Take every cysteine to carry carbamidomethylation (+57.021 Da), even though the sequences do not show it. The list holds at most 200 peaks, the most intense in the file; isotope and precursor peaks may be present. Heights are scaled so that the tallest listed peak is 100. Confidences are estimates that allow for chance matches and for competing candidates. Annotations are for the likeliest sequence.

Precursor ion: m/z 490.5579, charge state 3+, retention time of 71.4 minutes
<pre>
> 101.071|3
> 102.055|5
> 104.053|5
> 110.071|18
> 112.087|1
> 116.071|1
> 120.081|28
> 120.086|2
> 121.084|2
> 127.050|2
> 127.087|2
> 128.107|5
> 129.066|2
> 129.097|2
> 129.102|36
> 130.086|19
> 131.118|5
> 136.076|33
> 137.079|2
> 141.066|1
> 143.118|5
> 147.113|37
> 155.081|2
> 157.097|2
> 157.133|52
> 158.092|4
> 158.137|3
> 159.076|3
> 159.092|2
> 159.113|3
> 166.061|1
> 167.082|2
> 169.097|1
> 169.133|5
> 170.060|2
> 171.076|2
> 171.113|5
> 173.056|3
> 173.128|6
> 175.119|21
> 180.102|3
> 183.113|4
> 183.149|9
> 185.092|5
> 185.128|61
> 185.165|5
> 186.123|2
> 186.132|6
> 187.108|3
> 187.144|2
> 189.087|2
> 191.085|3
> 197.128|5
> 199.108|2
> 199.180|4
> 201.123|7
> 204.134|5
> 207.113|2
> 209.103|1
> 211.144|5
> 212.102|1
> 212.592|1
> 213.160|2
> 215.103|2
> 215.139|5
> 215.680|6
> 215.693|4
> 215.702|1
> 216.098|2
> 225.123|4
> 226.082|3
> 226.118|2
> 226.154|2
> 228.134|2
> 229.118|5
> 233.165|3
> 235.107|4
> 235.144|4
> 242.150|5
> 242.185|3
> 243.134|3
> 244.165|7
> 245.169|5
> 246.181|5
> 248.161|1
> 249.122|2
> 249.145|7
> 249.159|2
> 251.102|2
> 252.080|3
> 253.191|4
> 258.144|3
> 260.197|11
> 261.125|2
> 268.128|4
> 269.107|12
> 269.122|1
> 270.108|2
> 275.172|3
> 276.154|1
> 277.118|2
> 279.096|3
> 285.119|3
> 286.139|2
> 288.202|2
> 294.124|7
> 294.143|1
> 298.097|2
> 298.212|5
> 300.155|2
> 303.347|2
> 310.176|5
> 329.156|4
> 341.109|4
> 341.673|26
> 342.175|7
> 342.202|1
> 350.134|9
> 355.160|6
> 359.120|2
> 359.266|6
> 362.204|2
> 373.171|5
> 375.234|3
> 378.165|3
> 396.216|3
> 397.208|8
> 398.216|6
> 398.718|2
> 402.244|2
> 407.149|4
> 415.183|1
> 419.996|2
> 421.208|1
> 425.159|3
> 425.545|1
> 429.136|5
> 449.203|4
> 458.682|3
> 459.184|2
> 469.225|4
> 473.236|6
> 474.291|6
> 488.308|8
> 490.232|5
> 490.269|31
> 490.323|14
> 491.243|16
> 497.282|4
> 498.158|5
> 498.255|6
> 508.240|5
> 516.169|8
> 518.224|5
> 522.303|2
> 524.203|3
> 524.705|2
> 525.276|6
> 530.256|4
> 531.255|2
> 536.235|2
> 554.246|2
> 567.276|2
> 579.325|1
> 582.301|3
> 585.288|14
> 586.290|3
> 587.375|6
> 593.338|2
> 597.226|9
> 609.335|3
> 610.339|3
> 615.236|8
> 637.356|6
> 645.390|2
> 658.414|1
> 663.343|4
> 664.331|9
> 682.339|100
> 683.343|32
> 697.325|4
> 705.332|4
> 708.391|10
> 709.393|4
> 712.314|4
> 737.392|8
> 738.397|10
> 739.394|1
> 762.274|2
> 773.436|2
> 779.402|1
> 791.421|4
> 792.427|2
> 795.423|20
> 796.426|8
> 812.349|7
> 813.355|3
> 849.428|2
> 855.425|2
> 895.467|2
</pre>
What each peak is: 104.053 M immonium, 110.071 H immonium, 129.102 y1-H2O, 130.086 y1-NH3, 136.076 Y immonium, 137.079 Y immonium iso1, 147.113 y1, 242.185 y2-H2O, 260.197 y2, 269.107 b2, 270.108 b2 iso1, 310.176 y5-H2O++, 350.134 internal-AYD, 359.266 y3, 378.165 internal-YDV, 429.136 b3, 449.203 internal-AYDV, 469.225 parent-CH4SO+++, 474.291 y4, 498.158 b4-H2O, 516.169 b4, 597.226 b5-H2O, 615.236 b5, 637.356 y5, 708.391 y6, 709.393 y6 iso1, 762.274 b6, 855.425 y7
Candidates:
* MHCSVM[Oxidation]AYDVIK, probability 99%
Elemental formula: C62H100N16O19S3
Precursor mass error: +0.4 ppm
Share of listed intensity explained: 22%
Bond coverage: 10 of 11
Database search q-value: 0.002
Measured neutral mass: 1468.652 Da

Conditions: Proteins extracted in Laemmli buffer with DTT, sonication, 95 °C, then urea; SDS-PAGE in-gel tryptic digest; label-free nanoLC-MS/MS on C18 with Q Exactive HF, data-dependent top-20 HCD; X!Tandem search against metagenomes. The sample: organism: microbial mat metagenome (Epsilon- and Gammaproteobacteria); material: filamentous microbial biofilm; setting: shallow-water marine gas vent, about 3 m depth; extract: total protein, Laemmli buffer and urea, in-gel trypsin digest; method: label-free nanoLC-MS/MS, C18, Q Exactive HF, data-dependent acquisition. The proteins had been digested by trypsin.